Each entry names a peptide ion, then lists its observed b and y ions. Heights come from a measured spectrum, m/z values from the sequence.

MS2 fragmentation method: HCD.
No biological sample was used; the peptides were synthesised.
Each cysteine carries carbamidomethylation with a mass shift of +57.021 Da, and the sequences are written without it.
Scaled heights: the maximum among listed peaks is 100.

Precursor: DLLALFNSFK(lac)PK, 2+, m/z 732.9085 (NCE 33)
147.113 10 y1
229.118 100 b2
244.166 43 y2
342.202 71 b3
413.239 44 b4
444.282 32 y3
526.324 4 b5
591.350 8 y4
678.382 12 y5
792.425 27 y6
939.493 58 y7
1052.578 35 y8
1123.615 34 y9
1236.699 7 y10

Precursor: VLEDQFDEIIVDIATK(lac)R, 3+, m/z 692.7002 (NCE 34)
175.119 39 y1
213.160 13 b2
375.235 13 y2
476.283 35 y3
547.320 76 y4
660.404 52 y5
775.431 100 y6
847.383 13 b7
874.499 64 y7
976.426 42 b8
987.583 23 y8
1089.510 21 b9

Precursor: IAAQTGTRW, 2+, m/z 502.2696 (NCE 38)
185.128 100 b2
205.097 8 y1
256.166 11 b3
361.198 7 y2
462.246 7 y3
519.267 49 y4
620.315 97 y5
748.374 39 y6
799.442 1 b8
819.411 89 y7
890.448 65 y8

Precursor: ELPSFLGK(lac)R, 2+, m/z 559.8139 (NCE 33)
175.119 13 y1
243.134 9 b2
346.708 2 y5^2+
375.235 3 y2
432.257 53 y3
438.751 76 y7^2+
495.293 1 y8^2+
545.341 43 y4
692.409 62 y5
779.441 92 y6
876.494 100 y7

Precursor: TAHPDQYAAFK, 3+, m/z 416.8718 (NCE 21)
147.113 18 y1
173.092 3 b2
183.113 1 y3^2+
218.631 7 y4^2+
261.619 9 b5^2+
294.181 23 y2
300.163 10 y5^2+
310.151 30 b3
325.648 23 b6^2+
365.218 54 y3
407.180 9 b7^2+
436.255 100 y4
442.698 4 b8^2+
470.232 16 y8^2+
522.231 18 b5
538.762 7 y9^2+
574.280 15 y10^2+
599.319 49 y5
650.289 74 b6
727.377 3 y6
813.353 17 b7
842.404 2 y7
884.390 2 b8
939.457 8 y8
955.427 2 b9

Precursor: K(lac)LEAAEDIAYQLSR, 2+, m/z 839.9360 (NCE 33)
175.119 39 y1
262.151 9 y2
314.207 39 b2
375.235 11 y3
415.201 1 b7^2+
443.250 46 b3
503.294 13 y4
514.287 9 b4
585.324 4 b5
666.357 20 y5
714.367 2 b6
737.394 35 y6
829.394 2 b7
850.478 37 y7
942.478 1 b8
965.505 35 y8
1094.548 53 y9
1165.585 69 y10
1236.622 72 y11
1365.664 100 y12
1478.749 18 y13

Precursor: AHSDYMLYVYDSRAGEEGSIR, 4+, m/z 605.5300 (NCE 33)
175.119 10 y1
209.103 7 b2
296.135 2 b3
411.162 5 b4
432.257 8 y4
487.754 1 y9^2+
531.270 82 y10^2+
561.299 6 y5
574.226 16 b5
588.784 30 y11^2+
670.315 100 y12^2+
690.342 1 y6
705.266 33 b6
719.850 59 y13^2+
747.363 4 y7
801.381 41 y14^2+
818.350 37 b7
857.923 7 y15^2+
981.413 14 b8

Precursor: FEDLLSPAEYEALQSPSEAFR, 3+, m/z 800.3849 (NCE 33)
175.119 79 y1
277.118 20 b2
353.680 20 y6^2+
392.145 29 b3
393.224 15 y3
505.229 15 b4
522.267 12 y4
609.299 13 y5
706.352 70 y6
793.384 94 y7
802.398 100 b7
921.442 67 y8
1034.526 22 y9
1105.564 23 y10
1397.670 16 y12

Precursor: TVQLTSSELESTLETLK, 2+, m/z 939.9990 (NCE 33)
147.113 42 y1
201.123 58 b2
260.197 9 y2
329.182 88 b3
361.245 30 y3
442.266 17 b4
490.287 15 y4
543.314 8 b5
603.371 19 y5
630.346 100 b6
704.419 12 y6
791.451 46 y7
920.494 34 y8
959.504 9 b9
1033.578 30 y9
1162.620 32 y10
1249.652 39 y11
1276.627 10 b12
1336.684 54 y12
1437.732 91 y13
1550.816 41 y14

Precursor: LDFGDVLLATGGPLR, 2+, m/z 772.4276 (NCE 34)
175.119 15 y1
229.118 19 b2
288.203 3 y2
376.187 2 b3
385.256 4 y3
433.208 4 b4
442.277 6 y4
499.299 26 y5
548.235 12 b5
600.346 38 y6
647.304 11 b6
671.383 79 y7
760.388 5 b7
784.468 93 y8
897.552 100 y9
996.620 28 y10
1111.647 17 y11
1168.668 38 y12
1315.737 13 y13
1430.764 8 y14

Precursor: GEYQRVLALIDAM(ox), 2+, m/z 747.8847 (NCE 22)
166.053 49 y1
237.090 44 y2
352.117 100 y3
459.246 6 b8^2+
465.201 53 y4
515.788 10 b9^2+
578.285 28 y5
629.843 11 b11^2+
649.323 32 y6
665.362 9 b12^2+
719.374 8 y12^2+
733.363 7 b6
762.407 8 y7
846.447 30 b7
917.484 33 b8
1030.568 59 b9
1143.652 90 b10
1258.679 20 b11
1329.716 25 b12

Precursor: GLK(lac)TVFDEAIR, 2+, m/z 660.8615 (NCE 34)
171.113 9 b2
175.119 21 y1
288.203 6 y2
359.240 8 y3
371.229 28 b3
472.277 5 b4
488.283 28 y4
575.809 2 y9^2+
603.310 15 y5
632.351 1 y10^2+
750.378 59 y6
849.446 48 y7
950.494 100 y8
1150.610 20 y9